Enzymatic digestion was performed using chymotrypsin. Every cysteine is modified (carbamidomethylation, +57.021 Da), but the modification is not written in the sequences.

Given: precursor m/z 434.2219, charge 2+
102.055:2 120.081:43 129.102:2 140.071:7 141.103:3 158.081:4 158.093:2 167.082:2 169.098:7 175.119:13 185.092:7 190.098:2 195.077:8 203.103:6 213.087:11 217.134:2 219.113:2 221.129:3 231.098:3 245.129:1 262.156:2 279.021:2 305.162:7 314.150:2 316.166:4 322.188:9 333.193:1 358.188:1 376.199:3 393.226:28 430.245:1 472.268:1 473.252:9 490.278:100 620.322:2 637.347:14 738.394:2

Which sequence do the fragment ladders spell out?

For the precursor at m/z 434.2219 in charge state 2+, the neutral mass is 866.429 Da.

For the y series, read from the C-terminus and start from water plus a proton (19.018):
y1 175.119: +156.101 = R
y2 322.188: +147.069 = F
y3 393.226: +71.038 = A
y4 490.278: +97.052 = P
y5 637.347: +147.069 = F
y6 738.394: +101.047 = T
Last y ion to MH+: 129.04 = E

The matched sequence, ETFPAFR, has a theoretical mass of 866.429 Da.

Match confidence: confident, 99%
Peak identities:
- a1, 102.06
- imm F, 120.08
- internal PA-CO, 141.10
- y1-NH3, 158.09
- internal PA, 169.10
- y1, 175.12
- a2, 203.10
- b2-H2O, 213.09
- internal FP-CO, 217.13
- internal AF, 219.11
- b2, 231.10
- internal FP, 245.13
- y2-NH3, 305.16
- internal FPA, 316.17
- y2, 322.19
- y3-NH3, 376.20
- y3, 393.23
- y4-H2O, 472.27
- y4-NH3, 473.25
- y4, 490.28
- y5-NH3, 620.32
- y5, 637.35
- y6, 738.39